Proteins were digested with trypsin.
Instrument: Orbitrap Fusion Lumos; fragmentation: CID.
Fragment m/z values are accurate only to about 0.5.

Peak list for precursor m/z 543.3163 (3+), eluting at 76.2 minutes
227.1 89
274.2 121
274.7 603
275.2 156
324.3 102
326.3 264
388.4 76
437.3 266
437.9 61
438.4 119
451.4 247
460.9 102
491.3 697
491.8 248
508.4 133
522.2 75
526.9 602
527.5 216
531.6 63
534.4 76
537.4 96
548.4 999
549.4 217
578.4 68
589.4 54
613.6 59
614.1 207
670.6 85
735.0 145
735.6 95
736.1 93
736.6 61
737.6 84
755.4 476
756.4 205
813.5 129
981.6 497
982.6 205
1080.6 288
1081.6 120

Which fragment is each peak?
548.4 [y2] | 491.3 [b5^2] | 274.7 [y2^2] | 981.6 [b5] | 755.4 [b3] | 1080.6 [b6] | 437.3 [y5^2] | 451.4 [y1] | 549.4 [y2 iso1] | 756.4 [b3 iso1] | 982.6 [b5 iso1] | 1081.6 [b6 iso1] | 324.3 [y3^2] | 537.4 [prec-H2O^3] | 589.4 [b7^2]

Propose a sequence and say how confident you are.
[+304.2071]-TWYPEVPK[+304.2071] (confidence 99%)

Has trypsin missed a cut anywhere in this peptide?
No.